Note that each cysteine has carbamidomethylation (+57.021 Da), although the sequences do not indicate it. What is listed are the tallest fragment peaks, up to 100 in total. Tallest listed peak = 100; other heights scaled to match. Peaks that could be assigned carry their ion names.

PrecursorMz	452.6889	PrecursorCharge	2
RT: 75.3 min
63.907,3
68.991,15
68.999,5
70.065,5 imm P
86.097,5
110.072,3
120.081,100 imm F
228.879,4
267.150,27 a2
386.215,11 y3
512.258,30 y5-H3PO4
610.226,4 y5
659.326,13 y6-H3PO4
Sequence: FFGS(+79.97)PNR (firm)
Chemical formula: C38H54N11O13P
Calculated mass: 903.3640 Da
Mass error: -0.9 ppm
Explained intensity: 85%
Cleavages seen: 2 of 6
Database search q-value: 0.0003
Protein: Cyclin-dependent kinase 7 (cdk-7, G5EFV5)
Location: 154-160
Order taken from the database: G3-S4, P5-R7

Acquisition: Organism(s): Caenorhabditis elegans. Digested with trypsin. Note that the data were acquired on Q Exactive HF with HCD fragmentation.